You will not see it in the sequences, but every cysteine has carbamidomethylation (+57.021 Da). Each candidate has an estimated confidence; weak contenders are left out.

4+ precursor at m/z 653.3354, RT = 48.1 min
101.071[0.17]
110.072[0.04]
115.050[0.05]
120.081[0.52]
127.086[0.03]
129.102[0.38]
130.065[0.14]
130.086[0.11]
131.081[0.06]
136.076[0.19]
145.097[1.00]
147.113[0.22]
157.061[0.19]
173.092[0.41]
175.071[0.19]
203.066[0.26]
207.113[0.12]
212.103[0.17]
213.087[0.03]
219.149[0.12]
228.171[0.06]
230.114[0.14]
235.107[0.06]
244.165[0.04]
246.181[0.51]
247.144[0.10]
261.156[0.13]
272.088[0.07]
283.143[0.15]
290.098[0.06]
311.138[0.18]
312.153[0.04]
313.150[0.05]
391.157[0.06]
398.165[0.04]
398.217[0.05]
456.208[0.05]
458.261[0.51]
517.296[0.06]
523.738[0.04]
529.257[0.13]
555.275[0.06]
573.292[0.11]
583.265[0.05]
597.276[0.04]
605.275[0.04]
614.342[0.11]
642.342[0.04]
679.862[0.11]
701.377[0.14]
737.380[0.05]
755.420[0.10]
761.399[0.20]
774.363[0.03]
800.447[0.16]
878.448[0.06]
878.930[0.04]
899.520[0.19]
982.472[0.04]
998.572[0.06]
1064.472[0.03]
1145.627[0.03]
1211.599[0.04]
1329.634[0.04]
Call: TAGTAPSGAHTEPWTFVVVKDPDVK - fairly confident
Elemental formula: C118H180N30O37; Calculated monoisotopic mass: 2609.3126 Da; Mass error: -0.0 ppm; Explained intensity: 59%; Cleavages seen: 9 of 24; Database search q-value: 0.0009; From protein: Iodotyrosine deiodinase 1 (IYD, Q6PHW0); Organism: Homo sapiens; Measured neutral mass: 2609.312 Da; Residues the ladder does not order: T1-A2, T4-V17, P22-D23
Labelled peaks:
- y1, 147.113
- y2, 246.181
- y4, 458.261
- y5, 573.292
- y6, 701.377
- y7, 800.447
- y8, 899.520
- b2, 173.092
- b3, 230.114
- y1-H2O, 129.102
- y1-NH3, 130.086
- y2-H2O, 228.171
- y5-H2O, 555.275
- b3-H2O, 212.103
- b4-H2O, 313.150
- a2, 145.097
- internal DP, 213.087
- internal FV-CO, 219.149
- internal FV, 247.144
- internal PDV, 312.153
- internal KDPD, 456.208
- imm(H), 110.072
- imm(F), 120.081
Another precursor seems to contribute: SDSFYFVDNKLIMHNK (3+, m/z 653.32): b2 203.066, y2 261.156, b3 290.098, y3 398.217, y4 529.257, y5 642.342, y6 755.420

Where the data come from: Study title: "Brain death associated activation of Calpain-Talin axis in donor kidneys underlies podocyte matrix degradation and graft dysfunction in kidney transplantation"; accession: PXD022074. Species sampled: Homo sapiens. Sample details: run type: fraction series; material: kidney cortex biopsy, pooled; fraction: gel slice 17. Proteolytic enzyme: trypsin. MS instrument: Q Exactive HF.